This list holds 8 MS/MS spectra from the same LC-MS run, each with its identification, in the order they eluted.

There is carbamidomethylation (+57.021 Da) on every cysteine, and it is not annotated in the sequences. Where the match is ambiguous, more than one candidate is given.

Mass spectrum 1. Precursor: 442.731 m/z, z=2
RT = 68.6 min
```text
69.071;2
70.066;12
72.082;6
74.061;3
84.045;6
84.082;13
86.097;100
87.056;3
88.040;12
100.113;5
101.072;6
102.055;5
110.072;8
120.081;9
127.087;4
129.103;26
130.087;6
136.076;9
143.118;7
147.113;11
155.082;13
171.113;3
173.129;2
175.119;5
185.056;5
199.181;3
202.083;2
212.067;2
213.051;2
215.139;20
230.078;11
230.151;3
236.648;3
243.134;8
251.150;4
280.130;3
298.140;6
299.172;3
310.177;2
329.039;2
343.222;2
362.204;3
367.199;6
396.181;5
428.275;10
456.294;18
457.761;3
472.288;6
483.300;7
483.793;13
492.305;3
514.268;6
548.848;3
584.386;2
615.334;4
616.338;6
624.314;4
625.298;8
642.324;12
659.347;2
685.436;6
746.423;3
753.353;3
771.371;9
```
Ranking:
1) LEQFGYK | 99%
Backbone bonds with an ion: 6 of 6 | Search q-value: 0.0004 | Measured neutral mass: 883.447 Da
Fragment ions:
```text
69.071;2 <none>
70.066;12 <none>
72.082;6 <none>
74.061;3 <none>
84.045;6 <Imm-E-H2O>
84.082;13 <Imm-K-NH3>
86.097;100 <Imm-L/I>
87.056;3 <none>
88.040;12 <none>
100.113;5 <none>
101.072;6 <Imm-Q>
102.055;5 <Imm-E>
110.072;8 <none>
120.081;9 <Imm-F>
127.087;4 <none>
129.103;26 <y1-H2O+>
130.087;6 <y1-NH3+>
136.076;9 <Imm-Y>
143.118;7 <none>
147.113;11 <y1+>
155.082;13 <none>
171.113;3 <none>
173.129;2 <none>
175.119;5 <none>
185.056;5 <none>
199.181;3 <none>
202.083;2 <none>
212.067;2 <none>
213.051;2 <none>
215.139;20 <a2+>
230.078;11 <none>
230.151;3 <none>
236.648;3 <none>
243.134;8 <b2+>
251.150;4 <none>
280.130;3 <none>
298.140;6 <none>
299.172;3 <none>
310.177;2 <y2+>
329.039;2 <none>
343.222;2 <none>
362.204;3 <none>
367.199;6 <y3+>
396.181;5 <none>
428.275;10 <none>
456.294;18 <none>
457.761;3 <none>
472.288;6 <none>
483.300;7 <none>
483.793;13 <none>
492.305;3 <none>
514.268;6 <y4+>
548.848;3 <none>
584.386;2 <none>
615.334;4 <none>
616.338;6 <none>
624.314;4 <none>
625.298;8 <y5-NH3+>
642.324;12 <y5+>
659.347;2 <none>
685.436;6 <none>
746.423;3 <none>
753.353;3 <y6-H2O+>
771.371;9 <y6+>
```

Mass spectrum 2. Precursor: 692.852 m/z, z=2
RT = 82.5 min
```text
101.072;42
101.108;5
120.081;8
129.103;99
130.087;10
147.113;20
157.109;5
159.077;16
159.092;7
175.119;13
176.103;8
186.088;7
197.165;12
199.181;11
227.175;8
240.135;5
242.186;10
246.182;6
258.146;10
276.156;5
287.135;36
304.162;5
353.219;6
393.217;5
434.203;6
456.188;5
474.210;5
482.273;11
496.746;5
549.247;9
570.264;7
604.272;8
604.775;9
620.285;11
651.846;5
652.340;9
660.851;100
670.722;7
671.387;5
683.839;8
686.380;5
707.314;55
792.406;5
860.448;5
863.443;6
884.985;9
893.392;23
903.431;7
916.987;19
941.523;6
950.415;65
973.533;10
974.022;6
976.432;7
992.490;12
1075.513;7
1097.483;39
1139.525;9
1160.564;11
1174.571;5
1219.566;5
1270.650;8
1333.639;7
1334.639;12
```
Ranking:
1) RPLDYFAEM(ox)VK | 90%
Backbone bonds with an ion: 6 of 10 | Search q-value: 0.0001 | Measured neutral mass: 1383.689 Da
Fragment ions:
```text
101.072;42 <none>
101.108;5 <Imm-K>
120.081;8 <Imm-F>
129.103;99 <y1-H2O+>
130.087;10 <y1-NH3+>
147.113;20 <y1+>
157.109;5 <none>
159.077;16 <none>
159.092;7 <none>
175.119;13 <none>
176.103;8 <none>
186.088;7 <none>
197.165;12 <none>
199.181;11 <none>
227.175;8 <none>
240.135;5 <none>
242.186;10 <none>
246.182;6 <y2+>
258.146;10 <none>
276.156;5 <none>
287.135;36 <none>
304.162;5 <none>
353.219;6 <none>
393.217;5 <y3+>
434.203;6 <none>
456.188;5 <none>
474.210;5 <none>
482.273;11 <b4+>
496.746;5 <b8++>
549.247;9 <none>
570.264;7 <b9++>
604.272;8 <none>
604.775;9 <none>
620.285;11 <none>
651.846;5 <none>
652.340;9 <none>
660.851;100 <p-CH4SO++>
670.722;7 <none>
671.387;5 <none>
683.839;8 <none>
686.380;5 <none>
707.314;55 <none>
792.406;5 <b6+>
860.448;5 <none>
863.443;6 <b7+>
884.985;9 <none>
893.392;23 <none>
903.431;7 <y7+>
916.987;19 <none>
941.523;6 <none>
950.415;65 <none>
973.533;10 <none>
974.022;6 <none>
976.432;7 <none>
992.490;12 <b8+>
1075.513;7 <none>
1097.483;39 <none>
1139.525;9 <b9+>
1160.564;11 <none>
1174.571;5 <none>
1219.566;5 <none>
1270.650;8 <none>
1333.639;7 <none>
1334.639;12 <none>
```

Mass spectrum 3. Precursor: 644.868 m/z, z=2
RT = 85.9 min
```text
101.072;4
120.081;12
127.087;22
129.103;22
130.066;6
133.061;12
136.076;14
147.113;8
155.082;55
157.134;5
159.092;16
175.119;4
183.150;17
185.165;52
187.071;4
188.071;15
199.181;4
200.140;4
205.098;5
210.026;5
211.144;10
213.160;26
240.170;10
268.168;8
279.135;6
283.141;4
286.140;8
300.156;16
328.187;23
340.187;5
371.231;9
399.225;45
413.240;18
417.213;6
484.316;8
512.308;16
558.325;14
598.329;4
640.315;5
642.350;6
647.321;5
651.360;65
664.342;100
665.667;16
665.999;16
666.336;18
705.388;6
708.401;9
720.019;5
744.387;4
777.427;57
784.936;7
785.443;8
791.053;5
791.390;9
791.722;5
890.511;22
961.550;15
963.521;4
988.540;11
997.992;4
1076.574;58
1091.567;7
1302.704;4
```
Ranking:
1) IVDAIIPYTQR | 99%
Backbone bonds with an ion: 6 of 10 | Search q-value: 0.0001 | Measured neutral mass: 1287.721 Da
Fragment ions:
```text
101.072;4 <Imm-Q>
120.081;12 <none>
127.087;22 <none>
129.103;22 <none>
130.066;6 <none>
133.061;12 <none>
136.076;14 <Imm-Y>
147.113;8 <none>
155.082;55 <none>
157.134;5 <none>
159.092;16 <none>
175.119;4 <y1+>
183.150;17 <IP-CO internal>
185.165;52 <a2+>
187.071;4 <DA internal>
188.071;15 <none>
199.181;4 <none>
200.140;4 <none>
205.098;5 <none>
210.026;5 <none>
211.144;10 <IP internal>
213.160;26 <b2+>
240.170;10 <none>
268.168;8 <none>
279.135;6 <none>
283.141;4 <none>
286.140;8 <VDA internal>
300.156;16 <DAI internal>
328.187;23 <b3+>
340.187;5 <none>
371.231;9 <a4+>
399.225;45 <b4+>
413.240;18 <DAII internal>
417.213;6 <none>
484.316;8 <a5+>
512.308;16 <b5+>
558.325;14 <none>
598.329;4 <none>
640.315;5 <none>
642.350;6 <none>
647.321;5 <y5-NH3+>
651.360;65 <none>
664.342;100 <y5+>
665.667;16 <none>
665.999;16 <none>
666.336;18 <none>
705.388;6 <none>
708.401;9 <none>
720.019;5 <none>
744.387;4 <none>
777.427;57 <y6+>
784.936;7 <none>
785.443;8 <none>
791.053;5 <none>
791.390;9 <none>
791.722;5 <none>
890.511;22 <y7+>
961.550;15 <y8+>
963.521;4 <none>
988.540;11 <none>
997.992;4 <none>
1076.574;58 <y9+>
1091.567;7 <none>
1302.704;4 <none>
```

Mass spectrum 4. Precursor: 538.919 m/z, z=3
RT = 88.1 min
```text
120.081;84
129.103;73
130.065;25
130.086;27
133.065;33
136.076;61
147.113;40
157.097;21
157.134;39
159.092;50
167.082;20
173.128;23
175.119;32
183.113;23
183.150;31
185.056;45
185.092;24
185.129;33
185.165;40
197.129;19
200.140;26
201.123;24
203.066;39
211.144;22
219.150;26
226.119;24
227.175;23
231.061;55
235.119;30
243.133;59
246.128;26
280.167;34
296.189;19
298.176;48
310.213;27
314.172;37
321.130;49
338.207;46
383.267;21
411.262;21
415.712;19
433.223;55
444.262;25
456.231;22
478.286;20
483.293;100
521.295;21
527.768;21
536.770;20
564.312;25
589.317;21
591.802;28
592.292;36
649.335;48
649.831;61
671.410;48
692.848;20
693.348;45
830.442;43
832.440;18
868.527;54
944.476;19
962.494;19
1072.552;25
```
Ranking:
1) DDSPQEIHEFLER | 99%
Backbone bonds with an ion: 7 of 12 | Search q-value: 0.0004 | Measured neutral mass: 1613.735 Da
Fragment ions:
```text
120.081;84 <Imm-F>
129.103;73 <none>
130.065;25 <none>
130.086;27 <none>
133.065;33 <none>
136.076;61 <none>
147.113;40 <none>
157.097;21 <none>
157.134;39 <none>
159.092;50 <none>
167.082;20 <none>
173.128;23 <none>
175.119;32 <y1+>
183.113;23 <none>
183.150;31 <none>
185.056;45 <none>
185.092;24 <none>
185.129;33 <none>
185.165;40 <none>
197.129;19 <none>
200.140;26 <none>
201.123;24 <none>
203.066;39 <a2+>
211.144;22 <none>
219.150;26 <none>
226.119;24 <none>
227.175;23 <none>
231.061;55 <b2+>
235.119;30 <none>
243.133;59 <none>
246.128;26 <none>
280.167;34 <none>
296.189;19 <none>
298.176;48 <none>
310.213;27 <none>
314.172;37 <none>
321.130;49 <none>
338.207;46 <none>
383.267;21 <none>
411.262;21 <none>
415.712;19 <y6++>
433.223;55 <y10+++>
444.262;25 <none>
456.231;22 <none>
478.286;20 <none>
483.293;100 <none>
521.295;21 <none>
527.768;21 <y8-H2O++>
536.770;20 <y8++>
564.312;25 <y4+>
589.317;21 <none>
591.802;28 <y9-H2O++>
592.292;36 <y9-NH3++>
649.335;48 <y10++>
649.831;61 <y10++ iso1>
671.410;48 <none>
692.848;20 <y11++>
693.348;45 <y5+>
830.442;43 <none>
832.440;18 <none>
868.527;54 <none>
944.476;19 <none>
962.494;19 <none>
1072.552;25 <y8+>
```

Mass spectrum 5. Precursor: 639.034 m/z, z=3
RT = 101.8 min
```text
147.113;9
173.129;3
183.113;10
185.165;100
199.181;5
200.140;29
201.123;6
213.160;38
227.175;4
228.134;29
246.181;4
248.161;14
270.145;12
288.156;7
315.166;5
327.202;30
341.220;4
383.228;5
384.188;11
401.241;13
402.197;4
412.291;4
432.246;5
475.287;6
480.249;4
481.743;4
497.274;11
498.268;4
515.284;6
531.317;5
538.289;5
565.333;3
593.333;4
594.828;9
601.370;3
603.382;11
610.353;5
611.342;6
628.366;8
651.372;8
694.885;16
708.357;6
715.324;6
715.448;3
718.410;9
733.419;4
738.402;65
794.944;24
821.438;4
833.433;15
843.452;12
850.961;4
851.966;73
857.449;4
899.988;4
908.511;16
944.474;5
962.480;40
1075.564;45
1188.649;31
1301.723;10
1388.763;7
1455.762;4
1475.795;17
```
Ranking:
1) VLNISSLLIEDDKNITK | 99%
Backbone bonds with an ion: 15 of 16 | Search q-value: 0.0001 | Measured neutral mass: 1914.080 Da
Fragment ions:
```text
147.113;9 <y1+>
173.129;3 <IS-CO internal>
183.113;10 <IS-H2O internal>
185.165;100 <a2+>
199.181;5 <LL-CO internal>
200.140;29 <LN-CO internal>
201.123;6 <IS internal>
213.160;38 <b2+>
227.175;4 <LL internal>
228.134;29 <LN internal>
246.181;4 <none>
248.161;14 <y2+>
270.145;12 <ISS-H2O internal>
288.156;7 <ISS internal>
315.166;5 <NIS internal>
327.202;30 <b3+>
341.220;4 <LNI internal>
383.228;5 <none>
384.188;11 <none>
401.241;13 <ISSL internal>
402.197;4 <NISS internal>
412.291;4 <none>
432.246;5 <none>
475.287;6 <y4+>
480.249;4 <none>
481.743;4 <y8++>
497.274;11 <none>
498.268;4 <none>
515.284;6 <none>
531.317;5 <none>
538.289;5 <y9++>
565.333;3 <none>
593.333;4 <none>
594.828;9 <y10++>
601.370;3 <none>
603.382;11 <y5+>
610.353;5 <none>
611.342;6 <none>
628.366;8 <none>
651.372;8 <y11++>
694.885;16 <y12++>
708.357;6 <none>
715.324;6 <none>
715.448;3 <none>
718.410;9 <y6+>
733.419;4 <none>
738.402;65 <y13++>
794.944;24 <y14++>
821.438;4 <none>
833.433;15 <y7+>
843.452;12 <y15-NH3++>
850.961;4 <none>
851.966;73 <y15++>
857.449;4 <none>
899.988;4 <y16-NH3++>
908.511;16 <y16++>
944.474;5 <y8-H2O+>
962.480;40 <y8+>
1075.564;45 <y9+>
1188.649;31 <y10+>
1301.723;10 <y11+>
1388.763;7 <y12+>
1455.762;4 <none>
1475.795;17 <y13+>
```

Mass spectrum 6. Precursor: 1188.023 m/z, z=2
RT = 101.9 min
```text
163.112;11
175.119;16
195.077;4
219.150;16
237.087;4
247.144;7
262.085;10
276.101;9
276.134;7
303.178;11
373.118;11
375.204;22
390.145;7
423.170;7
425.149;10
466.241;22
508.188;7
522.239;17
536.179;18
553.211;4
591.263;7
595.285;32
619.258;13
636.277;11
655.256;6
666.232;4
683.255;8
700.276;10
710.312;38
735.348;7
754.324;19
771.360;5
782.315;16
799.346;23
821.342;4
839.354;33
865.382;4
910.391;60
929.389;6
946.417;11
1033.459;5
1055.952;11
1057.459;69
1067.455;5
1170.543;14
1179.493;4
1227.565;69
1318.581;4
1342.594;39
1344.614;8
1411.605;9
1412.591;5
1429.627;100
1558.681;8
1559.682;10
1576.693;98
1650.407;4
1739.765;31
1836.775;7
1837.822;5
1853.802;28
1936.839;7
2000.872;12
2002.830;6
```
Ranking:
1) VFQM(ox)NYFSDGLFAEDEYQR | 99%
Backbone bonds with an ion: 17 of 18 | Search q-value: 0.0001 | Measured neutral mass: 2374.031 Da
Fragment ions:
```text
163.112;11 <none>
175.119;16 <y1+>
195.077;4 <none>
219.150;16 <a2+>
237.087;4 <none>
247.144;7 <b2+>
262.085;10 <M(ox)N internal>
276.101;9 <QM(ox) internal>
276.134;7 <FQ internal>
303.178;11 <y2+>
373.118;11 <none>
375.204;22 <b3+>
390.145;7 <QM(ox)N internal>
423.170;7 <FQM(ox) internal>
425.149;10 <M(ox)NY internal>
466.241;22 <y3+>
508.188;7 <none>
522.239;17 <b4+>
536.179;18 <none>
553.211;4 <QM(ox)NY internal>
591.263;7 <none>
595.285;32 <y4+>
619.258;13 <b5-NH3+>
636.277;11 <b5+>
655.256;6 <none>
666.232;4 <none>
683.255;8 <none>
700.276;10 <none>
710.312;38 <y5+>
735.348;7 <b6-CH4SO+>
754.324;19 <none>
771.360;5 <none>
782.315;16 <b6-NH3+>
799.346;23 <b6+>
821.342;4 <y6-H2O+>
839.354;33 <y6+>
865.382;4 <none>
910.391;60 <y7+>
929.389;6 <b7-NH3+>
946.417;11 <b7+>
1033.459;5 <none>
1055.952;11 <y17-H2O++>
1057.459;69 <y8+>
1067.455;5 <none>
1170.543;14 <y9+>
1179.493;4 <none>
1227.565;69 <y10+>
1318.581;4 <b11+>
1342.594;39 <y11+>
1344.614;8 <none>
1411.605;9 <y12-H2O+>
1412.591;5 <y12-NH3+>
1429.627;100 <y12+>
1558.681;8 <y13-H2O+>
1559.682;10 <y13-NH3+>
1576.693;98 <y13+>
1650.407;4 <none>
1739.765;31 <y14+>
1836.775;7 <y15-NH3+>
1837.822;5 <none>
1853.802;28 <y15+>
1936.839;7 <y16-CH4SO+>
2000.872;12 <none>
2002.830;6 <none>
```

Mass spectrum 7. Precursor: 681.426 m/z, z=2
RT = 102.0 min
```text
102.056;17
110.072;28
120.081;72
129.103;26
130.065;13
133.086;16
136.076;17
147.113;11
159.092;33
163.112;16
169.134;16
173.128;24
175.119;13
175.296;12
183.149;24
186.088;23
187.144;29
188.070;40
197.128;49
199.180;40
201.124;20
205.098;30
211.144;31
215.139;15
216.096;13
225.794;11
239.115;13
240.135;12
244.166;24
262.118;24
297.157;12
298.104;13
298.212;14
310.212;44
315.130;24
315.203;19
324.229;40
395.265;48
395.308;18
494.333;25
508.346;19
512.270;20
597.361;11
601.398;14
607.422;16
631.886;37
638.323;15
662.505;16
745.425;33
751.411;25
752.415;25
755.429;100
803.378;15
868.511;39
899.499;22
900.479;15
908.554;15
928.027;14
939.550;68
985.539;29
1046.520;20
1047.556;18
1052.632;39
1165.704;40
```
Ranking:
1) VPLIAIPTELAPK | 99%
Backbone bonds with an ion: 9 of 12 | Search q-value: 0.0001 | Measured neutral mass: 1360.837 Da
Fragment ions:
```text
102.056;17 <Imm-E>
110.072;28 <none>
120.081;72 <none>
129.103;26 <y1-H2O+>
130.065;13 <none>
133.086;16 <none>
136.076;17 <none>
147.113;11 <y1+>
159.092;33 <none>
163.112;16 <none>
169.134;16 <a2+>
173.128;24 <none>
175.119;13 <none>
175.296;12 <none>
183.149;24 <none>
186.088;23 <none>
187.144;29 <none>
188.070;40 <none>
197.128;49 <b2+>
199.180;40 <none>
201.124;20 <none>
205.098;30 <none>
211.144;31 <none>
215.139;15 <none>
216.096;13 <none>
225.794;11 <none>
239.115;13 <none>
240.135;12 <none>
244.166;24 <y2+>
262.118;24 <none>
297.157;12 <none>
298.104;13 <none>
298.212;14 <LIA internal>
310.212;44 <b3+>
315.130;24 <none>
315.203;19 <y3+>
324.229;40 <PLI internal>
395.265;48 <PLIA internal>
395.308;18 <none>
494.333;25 <b5+>
508.346;19 <PLIAI internal>
512.270;20 <PTELA internal>
597.361;11 <none>
601.398;14 <none>
607.422;16 <b6+>
631.886;37 <y12++>
638.323;15 <none>
662.505;16 <none>
745.425;33 <none>
751.411;25 <none>
752.415;25 <none>
755.429;100 <y7+>
803.378;15 <none>
868.511;39 <y8+>
899.499;22 <none>
900.479;15 <none>
908.554;15 <none>
928.027;14 <none>
939.550;68 <y9+>
985.539;29 <none>
1046.520;20 <none>
1047.556;18 <none>
1052.632;39 <y10+>
1165.704;40 <none>
```

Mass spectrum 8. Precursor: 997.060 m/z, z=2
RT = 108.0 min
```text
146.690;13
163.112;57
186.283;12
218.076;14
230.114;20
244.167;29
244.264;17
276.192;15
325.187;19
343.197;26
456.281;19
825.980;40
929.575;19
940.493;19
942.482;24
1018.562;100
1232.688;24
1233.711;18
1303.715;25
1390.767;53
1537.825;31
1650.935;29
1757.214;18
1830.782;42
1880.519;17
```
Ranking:
1) QTLLFSATLPNSLVDFVK | 90%
Backbone bonds with an ion: 7 of 17 | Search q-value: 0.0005 | Measured neutral mass: 1992.105 Da
Fragment ions:
```text
146.690;13 <none>
163.112;57 <none>
186.283;12 <none>
218.076;14 <none>
230.114;20 <b2+>
244.167;29 <none>
244.264;17 <none>
276.192;15 <none>
325.187;19 <b3-H2O+>
343.197;26 <b3+>
456.281;19 <b4+>
825.980;40 <none>
929.575;19 <none>
940.493;19 <none>
942.482;24 <none>
1018.562;100 <y9+>
1232.688;24 <y11+>
1233.711;18 <none>
1303.715;25 <y12+>
1390.767;53 <y13+>
1537.825;31 <y14+>
1650.935;29 <none>
1757.214;18 <none>
1830.782;42 <none>
1880.519;17 <none>
```

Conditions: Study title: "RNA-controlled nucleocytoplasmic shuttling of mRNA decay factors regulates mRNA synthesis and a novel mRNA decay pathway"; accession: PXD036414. Organism(s): Saccharomyces cerevisiae. FLAG-tagged Xrn1 interactome affinity purified from yeast, separated by SDS-PAGE, in-gel trypsin digestion, LC-MS/MS on Q Exactive. Conditions of this sample: treatment: anti-FLAG pull-down (bait Xrn1-FLAG); extract: SDS-PAGE in-gel tryptic digest. The enzyme used for digestion was trypsin. The spectra come from Q Exactive, and fragmentation was by HCD.